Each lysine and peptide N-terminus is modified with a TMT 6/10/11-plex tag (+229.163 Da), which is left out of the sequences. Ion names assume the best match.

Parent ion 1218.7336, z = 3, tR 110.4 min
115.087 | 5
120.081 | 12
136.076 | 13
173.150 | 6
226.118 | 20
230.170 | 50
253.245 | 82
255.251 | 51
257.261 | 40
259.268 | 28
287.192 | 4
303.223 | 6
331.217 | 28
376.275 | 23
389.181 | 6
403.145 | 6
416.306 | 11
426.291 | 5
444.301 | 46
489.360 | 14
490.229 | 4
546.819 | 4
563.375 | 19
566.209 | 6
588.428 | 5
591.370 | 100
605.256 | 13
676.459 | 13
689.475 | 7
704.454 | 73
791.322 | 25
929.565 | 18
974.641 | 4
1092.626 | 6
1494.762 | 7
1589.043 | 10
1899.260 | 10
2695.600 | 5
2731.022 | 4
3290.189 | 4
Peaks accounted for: 376.275 [y1+ +K]; 489.360 [y2+ +L]; 588.428 [y3+ +V]; 689.475 [y4+ +T]; 974.641 [y7+ +ATL]; 1589.043 [y11+]; 331.217 [b1+ +T]; 444.301 [b2+ +L]; 591.370 [b3+ +F]; 704.454 [b4+ +L]; 929.565 [b6+ +PQ]; 1092.626 [b7+ +Y]; 1494.762 [b11+]; 426.291 [b2-H2O+]; 303.223 [a1+]; 416.306 [a2+]; 563.375 [a3+]; 676.459 [a4+]; 226.118 [internal PQ]; 389.181 [internal PQY]; 403.145 [internal TDAD]; 490.229 [internal PQYT]; 605.256 [internal PQYTD]; 120.081 [immonium F]; 136.076 [immonium Y]; 230.170 [intact tag]
Peptide call: TLFLPQYTDADFILVVLSGKATLTVLK, confident, 99%
Mods: only the fixed ones; Chemical formula: C165[13C]12H288N33[15N]3O45; Monoisotopic mass: 3653.1668 Da; Bond coverage: 13 of 26; Measured neutral mass: 3653.179 Da

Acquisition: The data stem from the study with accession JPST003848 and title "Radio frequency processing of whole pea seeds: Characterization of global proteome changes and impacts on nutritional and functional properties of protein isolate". Taxonomy: Lathyrus oleraceus subsp. oleraceus. For digestion, trypsin was used. Tandem mass spectra were obtained on Q Exactive.